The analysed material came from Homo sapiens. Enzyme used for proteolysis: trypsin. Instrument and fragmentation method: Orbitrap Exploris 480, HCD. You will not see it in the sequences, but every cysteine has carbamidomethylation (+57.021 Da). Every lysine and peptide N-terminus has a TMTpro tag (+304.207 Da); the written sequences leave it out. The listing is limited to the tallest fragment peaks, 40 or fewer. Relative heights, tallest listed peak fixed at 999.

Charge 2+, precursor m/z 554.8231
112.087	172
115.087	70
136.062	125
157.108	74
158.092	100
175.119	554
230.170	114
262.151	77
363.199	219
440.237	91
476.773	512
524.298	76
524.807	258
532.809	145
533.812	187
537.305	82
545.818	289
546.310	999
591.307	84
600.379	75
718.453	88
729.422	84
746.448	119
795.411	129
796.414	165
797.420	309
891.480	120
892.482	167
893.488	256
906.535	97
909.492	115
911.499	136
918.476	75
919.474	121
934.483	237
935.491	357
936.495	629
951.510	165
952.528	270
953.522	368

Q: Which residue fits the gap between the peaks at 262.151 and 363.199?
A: A residue mass of 101.048, that of threonine (T), matches the observed gap of 101.048.

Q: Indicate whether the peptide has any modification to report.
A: Nope.

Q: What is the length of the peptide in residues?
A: The peptide is 7 residues long.

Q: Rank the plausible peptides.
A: GRVETSR - 0.98

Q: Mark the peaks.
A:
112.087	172 [imm R-NH3]
115.087	70 [?]
136.062	125 [?]
157.108	74 [y1-H2O]
158.092	100 [y1-NH3]
175.119	554 [y1]
230.170	114 [?]
262.151	77 [y2]
363.199	219 [y3]
440.237	91 [?]
476.773	512 [?]
524.298	76 [?]
524.807	258 [?]
532.809	145 [?]
533.812	187 [?]
537.305	82 [?]
545.818	289 [precursor-H2O^2+]
546.310	999 [precursor-NH3^2+]
591.307	84 [y5]
600.379	75 [b3-NH3]
718.453	88 [a4]
729.422	84 [b4-NH3]
746.448	119 [b4]
795.411	129 [?]
796.414	165 [?]
797.420	309 [?]
891.480	120 [?]
892.482	167 [?]
893.488	256 [?]
906.535	97 [?]
909.492	115 [?]
911.499	136 [?]
918.476	75 [?]
919.474	121 [?]
934.483	237 [?]
935.491	357 [?]
936.495	629 [?]
951.510	165 [?]
952.528	270 [?]
953.522	368 [?]

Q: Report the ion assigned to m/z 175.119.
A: Assignment for m/z 175.119: y1, i.e. the last residue (R), charge 1+.

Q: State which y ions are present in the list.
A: y1, y2, y3 and y5.

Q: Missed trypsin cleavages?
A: 1: after R2.